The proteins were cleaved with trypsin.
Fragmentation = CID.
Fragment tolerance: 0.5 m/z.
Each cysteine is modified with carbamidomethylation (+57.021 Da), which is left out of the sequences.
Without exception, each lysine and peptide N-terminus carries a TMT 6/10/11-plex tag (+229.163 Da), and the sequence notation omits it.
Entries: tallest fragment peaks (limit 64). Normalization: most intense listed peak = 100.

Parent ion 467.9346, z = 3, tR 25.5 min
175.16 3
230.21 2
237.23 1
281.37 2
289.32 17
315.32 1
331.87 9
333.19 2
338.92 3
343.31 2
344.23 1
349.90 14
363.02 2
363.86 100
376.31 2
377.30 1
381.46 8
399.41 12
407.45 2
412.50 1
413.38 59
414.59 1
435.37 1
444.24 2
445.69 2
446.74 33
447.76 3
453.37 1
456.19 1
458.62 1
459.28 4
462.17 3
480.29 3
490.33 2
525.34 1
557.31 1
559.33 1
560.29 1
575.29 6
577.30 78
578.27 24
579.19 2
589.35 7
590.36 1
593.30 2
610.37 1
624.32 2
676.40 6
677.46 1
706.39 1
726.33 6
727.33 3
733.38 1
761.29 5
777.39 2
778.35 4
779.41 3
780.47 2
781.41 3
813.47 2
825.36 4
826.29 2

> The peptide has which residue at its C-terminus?
Residue: arginine (R).

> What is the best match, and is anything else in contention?
M(+15.99)IVHVPFGTR (99%)

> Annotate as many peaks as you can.
175.16 [y1] | 289.32 [y5(2+)] | 333.19 [y3] | 338.92 [y6(2+)] | 363.86 [b4(2+)] | 407.45 [y7(2+)] | 413.38 [b5(2+)] | 480.29 [y4] | 490.33 [b2] | 577.30 [y5] | 578.27 [y5 isotope] | 589.35 [b3] | 590.36 [b3 isotope] | 676.40 [y6] | 677.46 [y6 isotope] | 726.33 [b4] | 727.33 [b4 isotope] | 825.36 [b5] | 826.29 [b5 isotope]

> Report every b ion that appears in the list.
b2, b3, b4 and b5.

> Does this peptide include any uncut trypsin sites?
None present.